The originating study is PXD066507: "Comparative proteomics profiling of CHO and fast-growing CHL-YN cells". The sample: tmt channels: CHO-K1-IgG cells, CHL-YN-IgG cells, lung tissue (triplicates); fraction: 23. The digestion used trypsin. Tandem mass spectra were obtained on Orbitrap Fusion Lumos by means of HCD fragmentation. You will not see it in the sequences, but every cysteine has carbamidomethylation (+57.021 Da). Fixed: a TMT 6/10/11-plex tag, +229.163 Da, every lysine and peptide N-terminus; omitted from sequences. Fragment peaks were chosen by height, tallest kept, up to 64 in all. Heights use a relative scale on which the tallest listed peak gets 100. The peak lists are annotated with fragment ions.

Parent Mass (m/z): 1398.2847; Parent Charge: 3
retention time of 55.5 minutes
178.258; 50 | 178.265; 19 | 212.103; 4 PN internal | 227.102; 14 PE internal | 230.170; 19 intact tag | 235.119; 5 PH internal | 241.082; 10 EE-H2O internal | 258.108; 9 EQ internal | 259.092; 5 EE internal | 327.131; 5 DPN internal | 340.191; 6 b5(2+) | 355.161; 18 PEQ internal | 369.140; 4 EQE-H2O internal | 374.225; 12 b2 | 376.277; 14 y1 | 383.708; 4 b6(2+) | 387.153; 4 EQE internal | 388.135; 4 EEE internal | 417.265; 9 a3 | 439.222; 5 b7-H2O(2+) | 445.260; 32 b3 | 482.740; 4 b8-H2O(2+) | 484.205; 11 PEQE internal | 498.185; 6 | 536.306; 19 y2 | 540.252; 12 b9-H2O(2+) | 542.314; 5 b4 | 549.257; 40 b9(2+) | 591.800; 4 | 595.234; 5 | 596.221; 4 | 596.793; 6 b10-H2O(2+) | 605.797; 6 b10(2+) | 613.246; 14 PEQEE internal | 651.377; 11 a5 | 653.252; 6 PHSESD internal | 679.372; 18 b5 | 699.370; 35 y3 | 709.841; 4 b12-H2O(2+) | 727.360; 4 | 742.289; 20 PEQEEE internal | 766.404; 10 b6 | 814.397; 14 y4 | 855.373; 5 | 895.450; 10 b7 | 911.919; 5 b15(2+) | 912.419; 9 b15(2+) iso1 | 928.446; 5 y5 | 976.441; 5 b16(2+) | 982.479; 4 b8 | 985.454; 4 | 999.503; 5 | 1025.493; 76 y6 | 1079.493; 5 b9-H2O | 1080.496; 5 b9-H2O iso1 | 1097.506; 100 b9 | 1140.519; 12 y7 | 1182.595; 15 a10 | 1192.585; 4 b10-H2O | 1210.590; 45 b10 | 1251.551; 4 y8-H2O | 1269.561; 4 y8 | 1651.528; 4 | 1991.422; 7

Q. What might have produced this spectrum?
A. GSAPHSESDIPEQEEEILGSDDDEQEDPNDYCK
Assignment confidence: almost certain, 99%

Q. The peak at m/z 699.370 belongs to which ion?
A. Identity of m/z 699.370: y3 - the last 3 residues (YCK), charge 1+.